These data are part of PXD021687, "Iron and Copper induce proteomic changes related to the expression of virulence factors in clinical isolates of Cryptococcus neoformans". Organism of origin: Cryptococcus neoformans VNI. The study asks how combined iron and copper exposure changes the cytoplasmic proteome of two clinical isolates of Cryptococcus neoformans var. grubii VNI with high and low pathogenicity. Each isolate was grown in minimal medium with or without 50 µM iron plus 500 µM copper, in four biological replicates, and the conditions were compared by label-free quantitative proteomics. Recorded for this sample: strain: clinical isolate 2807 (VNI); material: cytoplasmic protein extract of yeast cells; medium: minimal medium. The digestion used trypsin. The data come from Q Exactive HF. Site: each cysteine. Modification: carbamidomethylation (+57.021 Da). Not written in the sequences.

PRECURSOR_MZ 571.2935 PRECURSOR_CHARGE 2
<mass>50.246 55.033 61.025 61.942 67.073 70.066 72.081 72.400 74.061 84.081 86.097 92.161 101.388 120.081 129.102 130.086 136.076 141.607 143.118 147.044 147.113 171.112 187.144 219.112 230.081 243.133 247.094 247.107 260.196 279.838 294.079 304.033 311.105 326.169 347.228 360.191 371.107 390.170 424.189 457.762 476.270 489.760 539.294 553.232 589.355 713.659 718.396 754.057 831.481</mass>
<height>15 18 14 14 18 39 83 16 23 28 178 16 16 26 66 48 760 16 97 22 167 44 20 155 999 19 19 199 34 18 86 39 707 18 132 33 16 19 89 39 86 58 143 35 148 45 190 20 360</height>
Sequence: YM(ox)LELESLK
Est. probability: 99%
Mass error: -1.1 ppm
Matched intensity: 65%
Bonds covered: 8 of 8
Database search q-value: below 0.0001
Protein: Large subunit ribosomal protein L27e (CNAG_00779, J9VMM1)
Residues: 85-93
Protein's organism: Cryptococcus neoformans
Neutral mass: 1140.572 Da
Order taken from the database: none
Ions assigned: 147.11 [y1], 260.20 [y2], 347.23 [y3], 476.27 [y4], 589.36 [y5], 718.40 [y6], 831.48 [y7], 489.76 [y8(2+)], 311.11 [b2], 424.19 [b3], 553.23 [b4], 129.10 [y1-H2O], 130.09 [y1-NH3], 457.76 [y8-CH4SO(2+)], 247.11 [b2-CH4SO], 360.19 [b3-CH4SO], 539.29 [p-CH4SO(2+)], 243.13 [int(LE)], 390.17 [int(M(ox)LE)], 84.08 [immonium K-NH3], 86.10 [immonium L/I], 136.08 [immonium Y]